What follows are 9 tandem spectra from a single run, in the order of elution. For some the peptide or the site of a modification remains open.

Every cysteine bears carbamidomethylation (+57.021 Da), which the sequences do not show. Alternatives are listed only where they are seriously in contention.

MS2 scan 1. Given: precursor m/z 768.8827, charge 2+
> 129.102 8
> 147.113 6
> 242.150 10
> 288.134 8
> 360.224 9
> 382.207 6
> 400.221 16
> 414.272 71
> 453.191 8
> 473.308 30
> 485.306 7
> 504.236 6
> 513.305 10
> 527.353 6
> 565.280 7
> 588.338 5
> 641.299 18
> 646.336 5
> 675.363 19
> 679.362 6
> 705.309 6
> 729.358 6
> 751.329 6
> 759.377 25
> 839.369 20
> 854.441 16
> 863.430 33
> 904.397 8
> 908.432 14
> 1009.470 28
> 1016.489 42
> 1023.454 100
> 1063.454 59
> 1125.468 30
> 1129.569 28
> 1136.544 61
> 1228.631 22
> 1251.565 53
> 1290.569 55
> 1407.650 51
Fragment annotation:
* 147.113 = y1 +K
* 360.224 = y4 +GGV
* 473.308 = y5 +L
* 588.338 = y6 +D
* 675.363 = y7 +S
* 863.430 = y9 +GM
* 1023.454 = y10 +C
* 1136.544 = y11 +I
* 1251.565 = y12 +D
* 1407.650 = y14 +GV
* 400.221 = b4
* 513.305 = b5 +I
* 1063.454 = b10
* 1290.569 = b13 +LGG
* 129.102 = y1-H2O
* 382.207 = b4-H2O
* 485.306 = a5
* 759.377 = precursor-H2O 2+
Match: KGVDICGMSDLGGVK picked at isotope +1, confident
Monoisotopic mass: 1534.7483 Da
Intensity explained: 60%
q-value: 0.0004
Precursor neutral mass: 1535.751 Da (M+1 peak)

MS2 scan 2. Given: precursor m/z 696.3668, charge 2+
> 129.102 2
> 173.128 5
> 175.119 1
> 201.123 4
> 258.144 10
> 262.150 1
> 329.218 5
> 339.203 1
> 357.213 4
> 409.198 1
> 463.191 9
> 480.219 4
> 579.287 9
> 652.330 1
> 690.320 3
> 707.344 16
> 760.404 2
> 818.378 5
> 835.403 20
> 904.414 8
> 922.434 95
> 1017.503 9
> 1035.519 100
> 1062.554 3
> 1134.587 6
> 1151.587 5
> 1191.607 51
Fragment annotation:
* 175.119 = y1 +R
* 262.150 = y2 +S
* 480.219 = y3 +W(+31.99)
* 579.287 = y4 +V
* 707.344 = y5 +Q
* 835.403 = y6 +Q
* 922.434 = y7 +S
* 1035.519 = y8 +L
* 1134.587 = y9 +V
* 1191.607 = y10 +G
* 201.123 = b2 +SL
* 258.144 = b3 +G
* 357.213 = b4 +V
* 463.191 = y3-NH3
* 690.320 = y5-NH3
* 818.378 = y6-NH3
* 409.198 = y6-H2O 2+
* 1017.503 = y8-H2O
* 339.203 = b4-H2O
* 173.128 = a2
* 329.218 = a4
Match: SLGVLSQQVW(+31.99)SR, fairly confident
Monoisotopic mass: 1390.7205 Da
Intensity explained: 95%
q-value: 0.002
Precursor neutral mass: 1390.719 Da

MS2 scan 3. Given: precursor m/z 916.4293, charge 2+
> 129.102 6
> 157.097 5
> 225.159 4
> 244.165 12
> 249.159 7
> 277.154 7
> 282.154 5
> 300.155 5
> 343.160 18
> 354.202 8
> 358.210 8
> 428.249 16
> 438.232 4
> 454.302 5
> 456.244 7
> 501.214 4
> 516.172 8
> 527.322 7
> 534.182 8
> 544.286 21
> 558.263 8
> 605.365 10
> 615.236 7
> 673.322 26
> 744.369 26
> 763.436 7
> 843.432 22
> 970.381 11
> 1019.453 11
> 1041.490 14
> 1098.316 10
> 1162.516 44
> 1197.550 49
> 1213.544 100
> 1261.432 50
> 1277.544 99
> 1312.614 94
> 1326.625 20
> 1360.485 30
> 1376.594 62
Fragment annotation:
* 244.165 = y2 +PK
* 358.210 = y3 +N
* 544.286 = y4 +W
* 673.322 = y5 +E
* 744.369 = y6 +A
* 843.432 = y7 +V
* 1162.516 = y10 +GM(+15.99)D
* 1277.544 = y11 +N(+0.98)
* 157.097 = b2 +GV
* 343.160 = b4 +EG
* 456.244 = b5 +I
* 1041.490 = y9-CH4SO
* 1213.544 = y11-CH4SO
* 1312.614 = y12-CH4SO
* 438.232 = b5-H2O
* 129.102 = a2
* 428.249 = a5
* 300.155 = int EGI
Match: GVEGIVN(+0.98)GM(+15.99)DVAEWNPK, fairly confident
Monoisotopic mass: 1830.8458 Da
Intensity explained: 61%
Precursor neutral mass: 1830.844 Da

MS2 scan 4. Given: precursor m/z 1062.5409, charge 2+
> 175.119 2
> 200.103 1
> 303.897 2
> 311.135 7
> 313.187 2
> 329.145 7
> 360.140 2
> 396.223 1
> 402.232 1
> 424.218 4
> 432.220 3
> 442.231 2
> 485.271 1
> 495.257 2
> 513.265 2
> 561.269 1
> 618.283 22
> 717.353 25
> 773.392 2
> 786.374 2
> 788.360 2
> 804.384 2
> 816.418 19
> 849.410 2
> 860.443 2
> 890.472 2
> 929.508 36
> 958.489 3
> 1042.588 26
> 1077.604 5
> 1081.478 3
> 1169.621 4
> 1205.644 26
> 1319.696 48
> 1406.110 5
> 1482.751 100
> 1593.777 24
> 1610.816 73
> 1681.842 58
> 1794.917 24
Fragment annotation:
* 175.119 = y1 +R
* 432.220 = y3 +QE
* 561.269 = y4 +E
* 618.283 = y5 +G
* 717.353 = y6 +V
* 816.418 = y7 +V
* 929.508 = y8 +L
* 1042.588 = y9 +I
* 1205.644 = y10 +Y
* 1319.696 = y11 +N
* 1482.751 = y12 +Y
* 1610.816 = y13 +Q
* 1681.842 = y14 +A
* 1794.917 = y15 +L
* 329.145 = b3 +EAQ
* 442.231 = b4 +L
* 513.265 = b5 +A
* 804.384 = b7 +QY
* 1081.478 = b9 +NY
* 1593.777 = y13-NH3
* 311.135 = b3-H2O
* 424.218 = b4-H2O
* 495.257 = b5-H2O
* 786.374 = b7-H2O
* 485.271 = a5
* 200.103 = int AQ
* 313.187 = int AQL
Match: EAQLAQYNYILVVGEQER picked at isotope +1, confident
Monoisotopic mass: 2122.0695 Da
Intensity explained: 94%
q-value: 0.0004
Precursor neutral mass: 2123.067 Da (M+1 peak)

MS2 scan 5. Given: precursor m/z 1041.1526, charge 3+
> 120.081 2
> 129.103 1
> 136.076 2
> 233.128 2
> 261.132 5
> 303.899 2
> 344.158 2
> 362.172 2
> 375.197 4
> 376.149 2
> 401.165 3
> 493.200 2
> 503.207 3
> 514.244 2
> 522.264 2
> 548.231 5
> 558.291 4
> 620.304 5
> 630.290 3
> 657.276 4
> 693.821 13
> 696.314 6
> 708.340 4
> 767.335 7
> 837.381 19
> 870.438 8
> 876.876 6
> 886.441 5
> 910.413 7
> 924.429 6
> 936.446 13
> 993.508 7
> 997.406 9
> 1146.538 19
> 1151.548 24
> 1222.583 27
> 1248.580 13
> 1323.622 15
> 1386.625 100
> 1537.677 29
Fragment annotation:
* 375.197 = y3 +NNK
* 522.264 = y4 +F
* 708.340 = y5 +W
* 837.381 = y6 +E
* 936.446 = y7 +V
* 1151.548 = y10 +GSA
* 1222.583 = y11 +A
* 1323.622 = y12 +T
* 1146.538 = b12
* 1537.677 = b15 +FED
* 129.103 = y1-H2O
* 514.244 = b11-H2O 2+
* 376.149 = int DPY
* 120.081 = Imm-F
* 136.076 = Imm-Y
Match: STGELKGDGTVTFEDPYTAGSAVEWFNNK picked at isotope +1, fairly confident
Monoisotopic mass: 3119.4360 Da
Intensity explained: 42%
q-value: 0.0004
Precursor neutral mass: 3120.436 Da (M+1 peak)

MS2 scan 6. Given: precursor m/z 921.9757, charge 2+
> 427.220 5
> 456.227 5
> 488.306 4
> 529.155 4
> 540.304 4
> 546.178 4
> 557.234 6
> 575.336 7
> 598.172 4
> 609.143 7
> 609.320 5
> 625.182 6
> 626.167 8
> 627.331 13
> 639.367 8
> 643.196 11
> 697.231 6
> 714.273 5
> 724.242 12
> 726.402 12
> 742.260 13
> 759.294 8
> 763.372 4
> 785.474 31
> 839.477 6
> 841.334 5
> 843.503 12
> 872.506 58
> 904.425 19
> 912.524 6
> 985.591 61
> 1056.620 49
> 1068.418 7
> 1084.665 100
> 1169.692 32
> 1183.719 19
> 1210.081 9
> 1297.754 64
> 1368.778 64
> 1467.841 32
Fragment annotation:
* 488.306 = y4
* 575.336 = y5 +S
* 785.474 = y7 +PL
* 872.506 = y8 +S
* 985.591 = y9 +I
* 1084.665 = y10 +V
* 1183.719 = y11 +V
* 1297.754 = y12 +N
* 546.178 = b5
* 759.294 = b7 +NV
* 529.155 = b5-NH3
* 643.196 = b6-NH3
* 742.260 = b7-NH3
* 841.334 = b8-NH3
* 427.220 = int PLSE
* 540.304 = int PLSEL
* 639.367 = int PLSELV
Match: SDDNNNVVISPLSELVK, confident
Monoisotopic mass: 1841.9371 Da
Intensity explained: 55%
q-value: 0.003
Precursor neutral mass: 1841.937 Da
Termini: one end was not made by the enzyme

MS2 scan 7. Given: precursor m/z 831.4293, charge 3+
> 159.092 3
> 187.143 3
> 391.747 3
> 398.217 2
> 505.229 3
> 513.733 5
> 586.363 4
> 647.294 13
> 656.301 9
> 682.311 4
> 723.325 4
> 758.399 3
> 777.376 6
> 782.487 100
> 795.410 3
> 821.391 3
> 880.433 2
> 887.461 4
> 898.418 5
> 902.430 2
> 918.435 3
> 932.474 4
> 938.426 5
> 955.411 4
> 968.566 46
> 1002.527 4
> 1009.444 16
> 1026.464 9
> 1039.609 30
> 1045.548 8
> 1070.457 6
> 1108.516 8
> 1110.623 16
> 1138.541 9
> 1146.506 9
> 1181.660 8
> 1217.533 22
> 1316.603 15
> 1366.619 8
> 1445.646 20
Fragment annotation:
* 586.363 = y5
* 782.487 = y7 +PV
* 391.747 = y7 2+
* 968.566 = y8 +W
* 1039.609 = y9 +A
* 1110.623 = y10 +A
* 1181.660 = y11 +A
* 682.311 = b6
* 795.410 = b7 +I
* 955.411 = b8 +C
* 1026.464 = b9 +A
* 513.733 = b9 2+
* 656.301 = b12 2+ +LGD
* 777.376 = b7-H2O
* 1009.444 = b9-NH3
* 505.229 = b9-NH3 2+
* 647.294 = b12-H2O 2+
* 159.092 = Imm-W
Match: QIEGH(+15.99)TICALGDAAAWPVQGLIR, doubtful
Precursor neutral mass: 2491.266 Da

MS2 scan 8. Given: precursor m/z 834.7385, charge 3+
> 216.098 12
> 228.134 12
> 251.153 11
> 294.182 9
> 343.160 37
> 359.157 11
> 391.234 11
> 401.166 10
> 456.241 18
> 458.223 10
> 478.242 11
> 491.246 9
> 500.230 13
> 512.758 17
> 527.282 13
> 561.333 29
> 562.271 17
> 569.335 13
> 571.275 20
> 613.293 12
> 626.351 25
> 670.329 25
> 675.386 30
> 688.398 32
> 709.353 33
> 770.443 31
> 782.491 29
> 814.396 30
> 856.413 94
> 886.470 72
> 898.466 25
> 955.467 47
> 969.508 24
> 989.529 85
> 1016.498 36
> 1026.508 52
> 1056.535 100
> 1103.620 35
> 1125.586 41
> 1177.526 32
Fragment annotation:
* 491.246 = y4
* 709.353 = y6 +FA
* 856.413 = y7 +F
* 969.508 = y8 +L
* 1056.535 = y9 +S
* 359.157 = b4
* 458.223 = b5 +V
Match: DGSVVCGSNQGLSAISLFFAEQSK picked at isotope +1, fairly confident
Monoisotopic mass: 2500.1904 Da
Intensity explained: 24%
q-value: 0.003
Precursor neutral mass: 2501.194 Da (M+1 peak)

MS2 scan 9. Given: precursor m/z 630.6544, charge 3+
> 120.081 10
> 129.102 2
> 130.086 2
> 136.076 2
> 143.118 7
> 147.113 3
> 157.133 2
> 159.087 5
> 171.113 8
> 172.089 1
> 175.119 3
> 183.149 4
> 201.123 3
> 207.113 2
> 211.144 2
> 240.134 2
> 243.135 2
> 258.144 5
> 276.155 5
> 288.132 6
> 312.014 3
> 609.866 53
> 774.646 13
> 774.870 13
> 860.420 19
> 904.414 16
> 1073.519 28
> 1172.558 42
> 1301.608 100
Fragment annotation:
* 147.113 = y1 +K
* 276.155 = y2 +E
* 1073.519 = y9
* 1172.558 = y10 +V
* 860.420 = y15 2+
* 171.113 = b2 +VA
* 1301.608 = b12
* 129.102 = y1-H2O
* 130.086 = y1-NH3
* 258.144 = y2-H2O
* 143.118 = a2
* 201.123 = int SL
* 243.135 = int IE
* 120.081 = Imm-F
Match: VAASFIEVFEDASLLEK plus a sodium ion in place of a proton (+21.982 Da), site not determined, tentative
Precursor neutral mass: 1888.941 Da

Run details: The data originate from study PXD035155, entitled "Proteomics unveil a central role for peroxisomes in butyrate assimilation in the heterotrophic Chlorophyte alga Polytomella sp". Source species: Polytomella sp. SAG 198.80. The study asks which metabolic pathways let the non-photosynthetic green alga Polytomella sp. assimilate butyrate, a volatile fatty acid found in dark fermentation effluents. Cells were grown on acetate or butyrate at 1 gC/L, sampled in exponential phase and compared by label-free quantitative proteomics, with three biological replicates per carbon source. Sample details: strain: SAG 198.80; material: cells; medium: HBP medium with butyrate (1 gC/L); time: exponential growth phase. Digest: trypsin. Spectra from Q Exactive HF.